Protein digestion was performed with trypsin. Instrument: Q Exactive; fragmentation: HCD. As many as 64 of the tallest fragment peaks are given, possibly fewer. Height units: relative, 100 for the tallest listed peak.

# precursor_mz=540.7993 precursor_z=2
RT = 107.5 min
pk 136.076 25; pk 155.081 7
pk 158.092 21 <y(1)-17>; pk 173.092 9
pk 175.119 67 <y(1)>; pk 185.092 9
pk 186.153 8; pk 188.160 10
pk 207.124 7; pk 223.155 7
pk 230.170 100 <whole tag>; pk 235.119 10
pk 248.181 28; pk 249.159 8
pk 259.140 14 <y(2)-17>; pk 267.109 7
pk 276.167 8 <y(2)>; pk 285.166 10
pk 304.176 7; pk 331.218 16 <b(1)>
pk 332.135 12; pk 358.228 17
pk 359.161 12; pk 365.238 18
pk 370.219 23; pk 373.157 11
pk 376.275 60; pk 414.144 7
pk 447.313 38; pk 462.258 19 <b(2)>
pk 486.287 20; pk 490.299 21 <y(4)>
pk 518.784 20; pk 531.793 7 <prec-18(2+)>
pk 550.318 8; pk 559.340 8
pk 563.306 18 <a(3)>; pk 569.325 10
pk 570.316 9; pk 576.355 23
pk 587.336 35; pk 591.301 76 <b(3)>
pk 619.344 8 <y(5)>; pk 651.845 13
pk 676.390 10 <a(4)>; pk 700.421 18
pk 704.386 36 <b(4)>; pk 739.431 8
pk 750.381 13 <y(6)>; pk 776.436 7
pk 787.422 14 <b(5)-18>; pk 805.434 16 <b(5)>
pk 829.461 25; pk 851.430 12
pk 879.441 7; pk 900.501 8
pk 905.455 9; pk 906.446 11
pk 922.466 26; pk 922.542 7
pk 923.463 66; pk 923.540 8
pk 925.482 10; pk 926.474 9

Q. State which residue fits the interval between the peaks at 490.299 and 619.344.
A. Subtraction gives 129.045, which matches the residue mass of glutamate (E) (129.043).

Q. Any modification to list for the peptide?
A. Yes (a TMT 6/10/11-plex tag on the N-terminus).

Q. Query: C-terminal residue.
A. It is arginine (R).

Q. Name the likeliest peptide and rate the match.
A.
1) (tmt)-TMELTTR (confidence 99%)

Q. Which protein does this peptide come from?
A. Aquaporin-5 (AQP5, P55064), residues 259 to 265.